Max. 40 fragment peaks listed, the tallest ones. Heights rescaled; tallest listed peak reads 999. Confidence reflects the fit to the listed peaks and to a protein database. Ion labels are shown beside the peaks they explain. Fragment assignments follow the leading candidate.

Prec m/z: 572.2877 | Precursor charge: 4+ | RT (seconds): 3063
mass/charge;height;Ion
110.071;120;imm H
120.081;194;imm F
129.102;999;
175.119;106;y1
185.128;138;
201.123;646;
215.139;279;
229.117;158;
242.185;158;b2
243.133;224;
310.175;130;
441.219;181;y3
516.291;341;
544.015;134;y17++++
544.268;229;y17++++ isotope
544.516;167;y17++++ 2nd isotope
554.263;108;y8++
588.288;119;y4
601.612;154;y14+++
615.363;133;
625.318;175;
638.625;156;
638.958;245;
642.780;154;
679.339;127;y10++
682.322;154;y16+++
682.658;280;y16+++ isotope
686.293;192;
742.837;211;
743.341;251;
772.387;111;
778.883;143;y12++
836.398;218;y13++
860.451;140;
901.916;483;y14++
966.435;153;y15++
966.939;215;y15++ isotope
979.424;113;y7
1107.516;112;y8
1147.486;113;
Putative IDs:
1. LKLEMDAQHIKDEFFHER	99%
Molecular formula: C102H156N28O30S | Theoretical neutral mass: 2285.1263 Da | Mass error: -2.0 ppm | Source protein: GRIP and coiled-coil domain-containing protein 2 (GCC2, Q8IWJ2) | Location: 363-380 | Observed mass: 2285.122 Da | Residues whose order the peaks leave open: A7-Q8, H9-I10, D12-F14, H16-E17

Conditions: The sample is from Homo sapiens. The proteins were cleaved with trypsin. The fragmentation method was HCD.